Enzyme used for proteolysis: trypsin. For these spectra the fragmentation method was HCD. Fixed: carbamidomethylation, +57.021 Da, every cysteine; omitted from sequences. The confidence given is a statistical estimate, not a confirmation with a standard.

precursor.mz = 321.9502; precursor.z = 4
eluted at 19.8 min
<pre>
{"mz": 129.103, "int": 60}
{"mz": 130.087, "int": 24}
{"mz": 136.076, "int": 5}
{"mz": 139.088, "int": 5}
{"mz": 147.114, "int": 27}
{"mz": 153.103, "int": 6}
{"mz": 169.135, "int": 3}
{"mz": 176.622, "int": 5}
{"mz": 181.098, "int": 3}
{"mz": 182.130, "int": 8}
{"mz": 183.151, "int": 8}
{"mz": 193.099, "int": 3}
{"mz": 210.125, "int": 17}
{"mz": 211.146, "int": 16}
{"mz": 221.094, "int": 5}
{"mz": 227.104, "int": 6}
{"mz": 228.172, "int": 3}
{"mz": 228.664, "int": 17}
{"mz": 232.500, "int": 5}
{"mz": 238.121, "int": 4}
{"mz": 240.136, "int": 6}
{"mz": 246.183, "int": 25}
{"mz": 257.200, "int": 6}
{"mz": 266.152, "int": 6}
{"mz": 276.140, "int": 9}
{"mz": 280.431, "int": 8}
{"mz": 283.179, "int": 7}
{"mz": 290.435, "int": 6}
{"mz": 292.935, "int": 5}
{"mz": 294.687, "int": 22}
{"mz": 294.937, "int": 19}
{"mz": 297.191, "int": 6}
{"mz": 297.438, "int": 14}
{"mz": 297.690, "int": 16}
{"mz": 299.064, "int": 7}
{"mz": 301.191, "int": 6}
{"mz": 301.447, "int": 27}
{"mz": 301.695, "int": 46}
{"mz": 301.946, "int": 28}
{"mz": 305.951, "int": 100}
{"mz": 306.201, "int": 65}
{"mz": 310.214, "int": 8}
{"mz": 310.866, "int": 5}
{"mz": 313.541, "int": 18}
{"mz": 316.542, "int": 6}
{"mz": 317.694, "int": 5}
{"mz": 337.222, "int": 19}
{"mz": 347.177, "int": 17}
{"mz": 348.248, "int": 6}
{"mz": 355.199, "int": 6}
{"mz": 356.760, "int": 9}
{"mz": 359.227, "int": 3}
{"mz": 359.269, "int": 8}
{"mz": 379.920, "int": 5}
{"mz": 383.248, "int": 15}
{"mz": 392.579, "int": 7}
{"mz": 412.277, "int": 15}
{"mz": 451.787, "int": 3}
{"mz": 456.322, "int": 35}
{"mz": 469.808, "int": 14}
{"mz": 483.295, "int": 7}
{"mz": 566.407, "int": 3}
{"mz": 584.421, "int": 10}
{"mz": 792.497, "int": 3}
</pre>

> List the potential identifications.
M(+15.99)KAPEKKPLVK (prob. 99%)

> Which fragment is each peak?
y1-H2O 129.103
y1-NH3 130.087
y1 147.114
y2-H2O 228.172
y4²⁺ 228.664
y2 246.183
b2 276.140
b3-CH4SO 283.179
parent-CH4SO⁴⁺ 305.951
parent-CH4SO⁴⁺ isotope 306.201
int(PLV) 310.214
y8³⁺ 313.541
parent-NH3⁴⁺ 317.694
y9³⁺ 337.222
b3 347.177
y6-NH3²⁺ 348.248
int(PEK) 355.199
y6²⁺ 356.760
y3 359.269
y10³⁺ 379.920
y7-H2O²⁺ 412.277
y4 456.322
y8²⁺ 469.808
int(PEKK) 483.295
y5 584.421

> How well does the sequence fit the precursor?
Since the calculated m/z is 321.9482, the error works out to +6.3 ppm.

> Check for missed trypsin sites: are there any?
2 in total, after K2 and K6.

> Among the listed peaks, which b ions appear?
b2 and b3.